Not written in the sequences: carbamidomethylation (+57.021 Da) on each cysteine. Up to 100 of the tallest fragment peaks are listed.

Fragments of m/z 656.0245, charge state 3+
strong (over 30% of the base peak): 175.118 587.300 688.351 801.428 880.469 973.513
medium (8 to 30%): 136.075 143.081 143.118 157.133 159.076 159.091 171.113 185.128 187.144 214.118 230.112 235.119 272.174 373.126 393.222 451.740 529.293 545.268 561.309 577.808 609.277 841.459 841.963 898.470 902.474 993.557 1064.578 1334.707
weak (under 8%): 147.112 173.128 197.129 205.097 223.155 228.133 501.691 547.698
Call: AVNPHLFTIATLTGHAFR, probability 99%
Monoisotopic mass: 1965.0585 Da | Precursor mass error: -3.5 ppm | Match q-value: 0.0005 | Observed mass: 1965.052 Da | Residues whose order the peaks leave open: A1-V2, P4-L6, F7-T8, G14-H15, A16-F17
Peak assignments: {"a2": 143.118, "internal-IA-CO": 157.133, "internal-TG": 159.076, "b2": 171.113, "y1": 175.118, "internal-IA": 185.128, "internal-VN": 214.118, "internal-PH": 235.119, "y3": 393.222, "y8^2": 451.740, "y15^3": 561.309, "y5": 587.300, "y6": 688.351, "y7": 801.428, "y15^2": 841.459, "y15^2 M+1": 841.963, "b8": 880.469, "y16^2": 898.470, "y8": 902.474, "y9": 973.513, "b9": 993.557, "b10": 1064.578, "y12": 1334.707}

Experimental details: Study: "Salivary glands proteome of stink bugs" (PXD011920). Sample conditions: material: salivary glands (mature females); extract: soluble protein, trypsin digest. Cleavage enzyme: trypsin. Spectra from Q Exactive Plus.